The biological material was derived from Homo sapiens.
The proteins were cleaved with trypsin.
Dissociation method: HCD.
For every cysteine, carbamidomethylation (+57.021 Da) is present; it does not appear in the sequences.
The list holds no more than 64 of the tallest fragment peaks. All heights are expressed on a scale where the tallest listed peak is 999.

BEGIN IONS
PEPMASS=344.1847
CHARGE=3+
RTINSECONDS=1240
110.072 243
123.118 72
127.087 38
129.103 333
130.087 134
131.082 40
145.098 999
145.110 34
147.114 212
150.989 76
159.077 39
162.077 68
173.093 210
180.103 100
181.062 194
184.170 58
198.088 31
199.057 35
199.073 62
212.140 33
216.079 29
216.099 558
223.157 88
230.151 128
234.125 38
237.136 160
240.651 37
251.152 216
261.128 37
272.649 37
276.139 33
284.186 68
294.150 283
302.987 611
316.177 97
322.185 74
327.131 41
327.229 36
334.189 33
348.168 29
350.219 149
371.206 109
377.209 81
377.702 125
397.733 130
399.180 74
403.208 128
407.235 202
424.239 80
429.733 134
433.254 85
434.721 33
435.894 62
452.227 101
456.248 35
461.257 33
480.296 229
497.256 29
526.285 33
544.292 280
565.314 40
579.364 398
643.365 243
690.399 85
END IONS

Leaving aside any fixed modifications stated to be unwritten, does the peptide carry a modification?
Yes. Modification(s): oxidation on M8.

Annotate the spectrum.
{"110.07": "imm(H)", "129.10": "y1-H2O", "130.09": "y1-NH3", "145.10": "a2", "147.11": "y1", "173.09": "b2", "230.15": "y2-CH4SO", "240.65": "y4-CH4SO++", "272.65": "y4++", "276.14": "y2-H2O", "294.15": "y2", "322.19": "y5++", "350.22": "int(VHL)", "377.70": "y6-NH3++", "397.73": "y7-CH4SO++", "407.24": "y3", "429.73": "y7++", "452.23": "int(SQVH)", "456.25": "y8-H2O++", "480.30": "y4-CH4SO", "497.26": "int(VHLM[Oxidation])", "526.29": "y4-H2O", "544.29": "y4", "579.36": "y5-CH4SO", "643.37": "y5"}

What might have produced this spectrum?
TASQVHLM[Oxidation]K (0.99)